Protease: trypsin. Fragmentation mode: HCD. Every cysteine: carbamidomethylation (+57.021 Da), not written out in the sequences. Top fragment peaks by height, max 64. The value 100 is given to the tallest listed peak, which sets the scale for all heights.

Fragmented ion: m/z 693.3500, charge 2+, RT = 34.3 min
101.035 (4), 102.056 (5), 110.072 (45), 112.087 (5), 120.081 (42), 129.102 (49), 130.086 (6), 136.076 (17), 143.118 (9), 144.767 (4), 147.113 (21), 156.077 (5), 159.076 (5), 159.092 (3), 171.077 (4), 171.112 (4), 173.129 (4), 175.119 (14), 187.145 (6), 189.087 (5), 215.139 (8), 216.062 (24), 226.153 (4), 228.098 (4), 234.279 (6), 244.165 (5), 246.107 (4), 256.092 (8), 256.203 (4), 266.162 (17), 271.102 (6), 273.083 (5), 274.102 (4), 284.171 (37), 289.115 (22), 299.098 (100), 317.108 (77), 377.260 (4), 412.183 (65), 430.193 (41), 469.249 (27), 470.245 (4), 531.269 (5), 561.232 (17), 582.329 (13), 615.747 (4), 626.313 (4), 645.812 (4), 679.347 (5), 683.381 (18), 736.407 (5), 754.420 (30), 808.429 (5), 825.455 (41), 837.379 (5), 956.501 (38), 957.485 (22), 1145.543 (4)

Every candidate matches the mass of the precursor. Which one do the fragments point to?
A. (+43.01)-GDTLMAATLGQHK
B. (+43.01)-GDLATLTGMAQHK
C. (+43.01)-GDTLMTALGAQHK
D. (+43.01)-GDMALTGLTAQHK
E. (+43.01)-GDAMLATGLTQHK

The answer is A, (+43.01)-GDTLMAATLGQHK.

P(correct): 90%
Peaks accounted for:
- b3-H2O, 299.10
- b3, 317.11
- b4-H2O, 412.18
- y1-H2O, 129.10
- H immonium, 110.07
- y8, 825.46
- b4, 430.19
- y9, 956.50
- y2, 284.17
- y7, 754.42
- y4, 469.25
- b2, 216.06
- a3, 289.12
- y1, 147.11
- y6, 683.38
- b5, 561.23
- y2-H2O, 266.16
- y5, 582.33
- LG-CO internal, 143.12
- TL internal, 215.14
- TL-CO internal, 187.15
- y1-NH3, 130.09
- y8-NH3, 808.43
- y7-H2O, 736.41
- b1, 101.04
- y9-NH3 2+, 470.25
- LG internal, 171.11